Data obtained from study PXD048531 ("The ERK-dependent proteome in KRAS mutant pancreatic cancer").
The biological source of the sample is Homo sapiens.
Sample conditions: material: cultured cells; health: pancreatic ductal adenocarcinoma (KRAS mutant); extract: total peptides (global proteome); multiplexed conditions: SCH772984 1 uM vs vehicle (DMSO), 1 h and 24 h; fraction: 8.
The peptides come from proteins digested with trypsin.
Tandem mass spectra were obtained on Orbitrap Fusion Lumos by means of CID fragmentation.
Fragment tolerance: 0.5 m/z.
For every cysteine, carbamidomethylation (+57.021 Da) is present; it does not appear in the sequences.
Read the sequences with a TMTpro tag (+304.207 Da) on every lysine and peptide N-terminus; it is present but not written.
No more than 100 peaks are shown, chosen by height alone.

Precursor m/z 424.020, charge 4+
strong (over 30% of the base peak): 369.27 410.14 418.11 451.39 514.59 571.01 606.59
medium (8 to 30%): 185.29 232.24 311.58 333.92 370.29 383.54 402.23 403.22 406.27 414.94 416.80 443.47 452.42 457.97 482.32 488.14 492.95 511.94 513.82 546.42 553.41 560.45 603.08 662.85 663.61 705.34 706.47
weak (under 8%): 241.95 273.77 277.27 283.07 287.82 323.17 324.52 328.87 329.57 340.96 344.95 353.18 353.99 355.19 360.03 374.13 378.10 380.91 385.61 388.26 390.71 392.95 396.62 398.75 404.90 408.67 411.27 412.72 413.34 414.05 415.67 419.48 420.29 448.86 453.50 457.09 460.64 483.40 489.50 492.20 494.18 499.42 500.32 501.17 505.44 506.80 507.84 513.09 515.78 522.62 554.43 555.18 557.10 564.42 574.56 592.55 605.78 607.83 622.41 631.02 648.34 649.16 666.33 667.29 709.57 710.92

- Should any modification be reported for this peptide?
  No, nothing to report.

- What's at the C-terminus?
  Residue: arginine (R).

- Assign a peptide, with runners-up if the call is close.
  LRPGVSILALHGR - secure, 99%

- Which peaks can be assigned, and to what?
  185.29 y3++, 232.24 y2, 333.92 y6++, 369.27 y3, 370.29 y3 isotope, 457.97 b6++, 482.32 y4, 511.94 y10++, 514.59 b7++, 546.42 a2, 553.41 y5, 554.43 y5 isotope, 560.45 y11++, 571.01 b8++, 606.59 b9++, 662.85 b10++

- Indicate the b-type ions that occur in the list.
  b6, b7, b8, b9 and b10.